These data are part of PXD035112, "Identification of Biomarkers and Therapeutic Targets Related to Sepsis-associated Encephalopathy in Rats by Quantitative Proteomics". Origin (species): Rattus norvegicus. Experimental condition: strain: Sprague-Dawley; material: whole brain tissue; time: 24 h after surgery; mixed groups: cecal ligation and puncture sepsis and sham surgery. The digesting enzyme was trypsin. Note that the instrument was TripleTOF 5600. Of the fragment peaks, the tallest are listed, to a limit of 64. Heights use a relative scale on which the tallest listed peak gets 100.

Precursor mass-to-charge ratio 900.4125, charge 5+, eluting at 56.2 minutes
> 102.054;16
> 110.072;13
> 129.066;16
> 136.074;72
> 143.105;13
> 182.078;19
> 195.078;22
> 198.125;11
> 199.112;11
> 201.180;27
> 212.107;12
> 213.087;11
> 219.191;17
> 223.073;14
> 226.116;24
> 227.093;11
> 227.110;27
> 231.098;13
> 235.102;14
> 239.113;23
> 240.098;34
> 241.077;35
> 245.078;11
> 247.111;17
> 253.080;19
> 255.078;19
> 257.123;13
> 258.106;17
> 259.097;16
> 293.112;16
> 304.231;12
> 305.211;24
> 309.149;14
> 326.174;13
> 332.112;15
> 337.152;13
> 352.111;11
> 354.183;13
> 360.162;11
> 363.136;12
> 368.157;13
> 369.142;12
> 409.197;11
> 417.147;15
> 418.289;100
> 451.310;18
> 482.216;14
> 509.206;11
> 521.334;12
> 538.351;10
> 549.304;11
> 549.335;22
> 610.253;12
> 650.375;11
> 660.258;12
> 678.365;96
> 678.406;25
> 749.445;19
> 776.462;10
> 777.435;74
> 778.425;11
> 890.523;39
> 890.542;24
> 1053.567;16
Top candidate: (itraq8)-LMEVLYASDEQEGQTEEPEVEEQTHDQQPQQQEEY (low)
Observed mass: 4497.026 Da
Identified fragments:
* 182.078 = y(1) +Y
* 418.289 = b(1) +(itraq8)-L
* 549.335 = b(2) +M
* 678.365 = b(3) +E
* 777.435 = b(4) +V
* 890.523 = b(5) +L
* 1053.567 = b(6) +Y
* 293.112 = y(2)-H2O
* 521.334 = a(2)
* 650.375 = a(3)
* 749.445 = a(4)
* 102.054 = imm(E)
* 110.072 = imm(H)
* 136.074 = imm(Y)